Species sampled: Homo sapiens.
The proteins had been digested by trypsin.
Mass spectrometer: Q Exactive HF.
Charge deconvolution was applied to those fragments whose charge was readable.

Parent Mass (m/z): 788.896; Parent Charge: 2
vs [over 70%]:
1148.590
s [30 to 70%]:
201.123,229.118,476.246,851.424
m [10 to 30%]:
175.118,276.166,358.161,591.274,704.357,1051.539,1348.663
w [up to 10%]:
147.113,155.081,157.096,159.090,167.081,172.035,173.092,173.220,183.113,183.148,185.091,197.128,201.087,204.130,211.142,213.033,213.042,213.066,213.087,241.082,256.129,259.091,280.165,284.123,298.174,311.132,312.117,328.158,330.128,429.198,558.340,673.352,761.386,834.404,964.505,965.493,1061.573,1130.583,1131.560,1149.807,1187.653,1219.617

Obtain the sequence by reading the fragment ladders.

The uncharged mass of the precursor at m/z 788.896 (2+) is 1575.777 Da.

Take water plus a proton (19.018) as the start and read the y series from the C-terminus:
y1 175.118: +156.100 = R
y2 276.166: +101.048 = T
y4 476.246: +200.080 = a gap that fits A + E, or C + P (order open)
y5 591.274: +115.028 = D
y6 704.357: +113.083 = L/I
y7 851.424: +147.067 = F
y8 964.505: +113.081 = L/I
y9 1051.539: +87.034 = S
y10 1148.590: +97.051 = P
y12 1348.663: +200.073 = a gap that fits A + E, or C + P (order open)
The last y ion falls 228.12 short of MH+, which corresponds to a gap that fits D + L/I, or E + V (order open)

The b-ion series, read from the N-terminus, with a start of 1.007 (one proton):
b2 229.118: +228.111 = a gap that fits D + L/I, or E + V, or M + P (order open)
b3 358.161: +129.043 = E
b4 429.198: +71.037 = A

That gives (228.111 Da)EAPSLFLD(200.080 Da)TR; these steps do not settle the rest. Any L could be I.

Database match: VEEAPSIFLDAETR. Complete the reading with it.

Gap 228.111 -> VE (228.111)
Gap 200.080 -> AE (200.080)
Total: 1575.778 Da calculated, 1575.777 Da from the precursor.

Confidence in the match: 0.99
Marked peaks: int PS-CO at 157.096, int PS-H2O at 167.081, int EA-CO at 173.092, y1 at 175.118, int PS at 185.091, int EA at 201.087, a2 at 201.123, b2 at 229.118, int EE-H2O at 241.082, int APS at 256.129, int EE at 259.091, y2 at 276.166, int PSI-H2O at 280.165, int PSI at 298.174, int EEA-H2O at 312.117, int EEA at 330.128, b3 at 358.161, b4 at 429.198, y4 at 476.246, y5 at 591.274, int PSIFLD at 673.352, y6 at 704.357, y7-NH3 at 834.404, y7 at 851.424, y8 at 964.505, y9 at 1051.539, y10-H2O at 1130.583, y10-NH3 at 1131.560, y10 at 1148.590, y12 at 1348.663